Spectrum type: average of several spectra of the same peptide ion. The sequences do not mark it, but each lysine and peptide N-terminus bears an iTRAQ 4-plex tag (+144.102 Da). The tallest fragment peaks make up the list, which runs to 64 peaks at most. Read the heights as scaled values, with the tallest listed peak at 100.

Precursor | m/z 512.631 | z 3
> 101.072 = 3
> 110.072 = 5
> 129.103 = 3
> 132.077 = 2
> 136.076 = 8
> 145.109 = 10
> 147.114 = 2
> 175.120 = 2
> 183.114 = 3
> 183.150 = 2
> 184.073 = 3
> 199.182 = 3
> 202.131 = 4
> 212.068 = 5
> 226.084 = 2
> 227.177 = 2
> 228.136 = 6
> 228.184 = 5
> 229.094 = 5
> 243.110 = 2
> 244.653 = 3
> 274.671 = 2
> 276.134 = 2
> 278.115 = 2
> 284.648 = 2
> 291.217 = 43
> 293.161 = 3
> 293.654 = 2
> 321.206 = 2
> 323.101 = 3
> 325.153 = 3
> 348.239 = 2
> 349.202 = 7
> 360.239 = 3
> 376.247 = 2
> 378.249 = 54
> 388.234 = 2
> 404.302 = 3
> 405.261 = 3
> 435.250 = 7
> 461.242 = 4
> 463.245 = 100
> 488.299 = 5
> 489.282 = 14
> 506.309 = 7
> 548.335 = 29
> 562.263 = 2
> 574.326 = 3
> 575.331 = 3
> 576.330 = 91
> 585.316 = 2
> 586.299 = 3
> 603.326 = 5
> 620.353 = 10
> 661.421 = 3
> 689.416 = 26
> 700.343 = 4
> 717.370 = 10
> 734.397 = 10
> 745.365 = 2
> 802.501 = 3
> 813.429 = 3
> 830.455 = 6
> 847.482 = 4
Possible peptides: {"GFNILLNNQSK": "confident, 99%"}
PTMs: only the fixed ones
Calculated monoisotopic mass: 1534.8711 Da
Identified fragments:
291.217	y1
378.249	y2
506.309	y3
620.353	y4
734.397	y5
847.482	y6
202.131	b1
349.202	b2
463.245	b3
576.330	b4
689.416	b5
802.501	b6
360.239	y2-H2O
488.299	y3-H2O
489.282	y3-NH3
244.653	y3-H2O^2
603.326	y4-NH3
717.370	y5-NH3
830.455	y6-NH3
321.206	a2
435.250	a3
548.335	a4
661.421	a5
199.182	internal IL-CO
227.177	internal IL
228.136	internal NI
229.094	internal NN
243.110	internal NQ
101.072	immonium Q
145.109	tag ion

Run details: The sample derives from Plasmodium falciparum. Precursors were fragmented using HCD.